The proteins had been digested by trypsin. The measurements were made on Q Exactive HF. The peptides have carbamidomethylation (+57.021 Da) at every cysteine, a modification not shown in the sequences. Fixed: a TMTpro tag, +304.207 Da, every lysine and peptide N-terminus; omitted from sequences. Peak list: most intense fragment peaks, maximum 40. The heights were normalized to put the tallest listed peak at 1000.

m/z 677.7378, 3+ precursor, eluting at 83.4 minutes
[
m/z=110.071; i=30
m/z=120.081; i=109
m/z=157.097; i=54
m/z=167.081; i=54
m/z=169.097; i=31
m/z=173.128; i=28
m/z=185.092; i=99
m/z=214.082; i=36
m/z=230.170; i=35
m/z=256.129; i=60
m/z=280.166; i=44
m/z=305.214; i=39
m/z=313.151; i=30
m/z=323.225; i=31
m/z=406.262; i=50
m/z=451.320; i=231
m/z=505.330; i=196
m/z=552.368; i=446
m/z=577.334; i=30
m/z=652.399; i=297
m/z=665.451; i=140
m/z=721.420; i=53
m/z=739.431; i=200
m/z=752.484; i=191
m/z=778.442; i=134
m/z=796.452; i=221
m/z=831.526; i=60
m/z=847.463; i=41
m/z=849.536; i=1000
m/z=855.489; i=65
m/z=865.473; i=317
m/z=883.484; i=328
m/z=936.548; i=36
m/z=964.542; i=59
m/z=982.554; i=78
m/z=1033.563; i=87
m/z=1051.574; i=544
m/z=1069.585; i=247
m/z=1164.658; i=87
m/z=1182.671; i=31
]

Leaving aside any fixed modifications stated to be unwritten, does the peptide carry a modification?
No, none.

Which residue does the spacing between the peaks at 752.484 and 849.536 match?
Observed 97.052, residue mass 97.053, matched to proline (P).

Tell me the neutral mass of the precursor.
(m/z − 1.00728) × 3 = 2030.192 Da.

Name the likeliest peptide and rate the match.
TVFSGSVSIPSITK
Probability correct: 0.99

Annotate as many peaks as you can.
849.54: y5
1051.57: b8-H2O
552.37: y2
883.48: b6
865.47: b6-H2O
652.40: b3
1069.59: b8
451.32: y1
796.45: b5
739.43: b4
505.33: b2
752.48: y4
665.45: y3
778.44: b5-H2O
120.08: imm. F
185.09: internal PS
1164.66: b9-H2O
982.55: b7
855.49: a6
831.53: y5-H2O
964.54: b7-H2O
157.10: internal PS-CO
167.08: internal PS-H2O
721.42: b4-H2O
406.26: b1
305.21: cleaved tag
1182.67: b9